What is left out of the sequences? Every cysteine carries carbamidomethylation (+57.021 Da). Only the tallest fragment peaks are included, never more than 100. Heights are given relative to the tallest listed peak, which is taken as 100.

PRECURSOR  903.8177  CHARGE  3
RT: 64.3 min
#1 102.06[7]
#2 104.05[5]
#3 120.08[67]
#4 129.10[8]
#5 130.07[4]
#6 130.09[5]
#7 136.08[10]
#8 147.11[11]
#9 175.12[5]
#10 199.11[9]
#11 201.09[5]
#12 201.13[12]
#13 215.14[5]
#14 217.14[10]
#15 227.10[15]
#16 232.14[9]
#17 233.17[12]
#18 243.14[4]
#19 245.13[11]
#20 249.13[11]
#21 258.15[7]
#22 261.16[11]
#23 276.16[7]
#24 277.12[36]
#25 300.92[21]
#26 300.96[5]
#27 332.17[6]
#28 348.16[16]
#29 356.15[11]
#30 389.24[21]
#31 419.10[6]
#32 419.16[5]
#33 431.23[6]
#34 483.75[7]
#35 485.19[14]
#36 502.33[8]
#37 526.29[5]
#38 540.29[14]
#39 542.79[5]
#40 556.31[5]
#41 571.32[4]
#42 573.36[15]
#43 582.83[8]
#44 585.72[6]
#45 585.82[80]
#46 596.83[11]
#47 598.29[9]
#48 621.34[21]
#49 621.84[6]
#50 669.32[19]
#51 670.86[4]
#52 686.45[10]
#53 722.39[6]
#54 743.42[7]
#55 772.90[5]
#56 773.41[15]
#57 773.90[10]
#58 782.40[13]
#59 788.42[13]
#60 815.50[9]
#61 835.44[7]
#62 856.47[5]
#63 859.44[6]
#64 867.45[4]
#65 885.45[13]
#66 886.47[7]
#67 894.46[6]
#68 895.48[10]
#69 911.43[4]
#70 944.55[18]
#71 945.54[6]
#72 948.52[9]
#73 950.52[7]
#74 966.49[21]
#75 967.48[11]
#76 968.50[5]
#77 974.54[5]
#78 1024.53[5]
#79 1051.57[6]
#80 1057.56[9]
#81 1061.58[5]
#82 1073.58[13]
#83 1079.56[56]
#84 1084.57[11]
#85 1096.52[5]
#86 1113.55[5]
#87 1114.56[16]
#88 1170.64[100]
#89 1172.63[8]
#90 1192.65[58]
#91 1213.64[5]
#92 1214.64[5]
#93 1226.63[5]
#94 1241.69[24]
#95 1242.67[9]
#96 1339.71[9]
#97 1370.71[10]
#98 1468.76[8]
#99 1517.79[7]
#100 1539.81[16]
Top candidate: MLLQVHDELIFEAPEEEIAILEK (secure)
Chemical formula: C123H197N27O39S; Share of listed intensity explained: 68%; Protein's organism: Carnobacterium maltaromaticum; Measured neutral mass: 2708.431 Da
Fragment assignments: 147.11 = y1, 276.16 = y2, 389.24 = y3, 502.33 = y4, 573.36 = y5, 686.45 = y6, 815.50 = y7, 944.55 = y8, 1073.58 = y9, 1170.64 = y10, 585.82 = y10^2, 1241.69 = y11, 621.34 = y11^2, 1370.71 = y12, 1517.79 = y13, 245.13 = b2, 966.49 = b8, 483.75 = b8^2, 1079.56 = b9, 540.29 = b9^2, 1192.65 = b10, 596.83 = b10^2, 1339.71 = b11, 1468.76 = b12, 1539.81 = b13, 129.10 = y1-18, 130.09 = y1-17, 258.15 = y2-18, 130.07 = y2-17^2, 217.14 = a2, 1051.57 = a9, 199.11 = int(PE-28), 201.09 = int(EA), 215.14 = int(EL-28), 227.10 = int(PE), 233.17 = int(IF-28), 243.14 = int(EL), 249.13 = int(FE-28), 261.16 = int(IF), 277.12 = int(FE), 348.16 = int(FEA), 356.15 = int(PEE), 485.19 = int(PEEE), 669.32 = int(PEEEIA), 102.06 = imm E, 104.05 = imm M, 120.08 = imm F

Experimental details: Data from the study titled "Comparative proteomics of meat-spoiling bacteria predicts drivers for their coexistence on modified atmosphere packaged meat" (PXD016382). Sample details: material: bacterial cells; medium: meat simulation medium; time: exponential growth phase. Proteins were digested with trypsin. Spectra from Q Exactive HF-X, fragmentation method HCD.